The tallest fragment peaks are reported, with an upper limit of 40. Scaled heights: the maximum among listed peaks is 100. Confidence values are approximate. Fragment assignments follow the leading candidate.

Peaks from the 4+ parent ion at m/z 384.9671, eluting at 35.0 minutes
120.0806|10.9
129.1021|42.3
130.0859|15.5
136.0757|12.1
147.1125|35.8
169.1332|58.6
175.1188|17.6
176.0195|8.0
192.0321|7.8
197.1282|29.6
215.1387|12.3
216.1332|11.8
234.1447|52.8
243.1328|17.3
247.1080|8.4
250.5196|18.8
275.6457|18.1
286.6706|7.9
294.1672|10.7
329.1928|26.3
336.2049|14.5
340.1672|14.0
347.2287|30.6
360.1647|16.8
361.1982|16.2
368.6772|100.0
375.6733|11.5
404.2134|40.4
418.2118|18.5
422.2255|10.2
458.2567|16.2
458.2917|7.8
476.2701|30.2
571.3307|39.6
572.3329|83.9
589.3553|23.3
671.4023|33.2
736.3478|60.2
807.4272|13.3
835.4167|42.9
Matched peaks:
- y1-H2O, 129.10
- y1-NH3, 130.09
- y1, 147.11
- internal LE-CO, 215.14
- y2-H2O, 216.13
- y2, 234.14
- internal LE, 243.13
- b4++, 275.65
- y5-NH3++, 286.67
- b2, 294.17
- b5++, 340.17
- y3, 347.23
- b6-NH3++, 360.16
- b6++, 368.68
- b3-H2O, 404.21
- b7++, 418.21
- b3, 422.23
- y4-H2O, 458.26
- y4, 476.27
- y5-NH3, 572.33
- y5, 589.36
- b6, 736.35
- a7, 807.43
- b7, 835.42
Interpretation: RHQQEGVILELSK
ID confidence: 99%
Modifications: none
Formula: C66H113N21O21
Calculated monoisotopic mass: 1535.8420 Da
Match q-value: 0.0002
Order not fixed by the main ion series: R1-H2

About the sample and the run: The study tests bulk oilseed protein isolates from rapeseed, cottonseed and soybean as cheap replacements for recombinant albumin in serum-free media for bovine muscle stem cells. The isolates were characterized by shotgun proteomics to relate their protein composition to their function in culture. Recorded for this sample: organism: Glycine max; material: soybean protein isolate; extract: alkaline extraction, acid precipitation, soluble at pH 7.2, ultrafiltration 3 kDa. Protease: trypsin. Which instrument and fragmentation? Orbitrap Exploris 480 and HCD.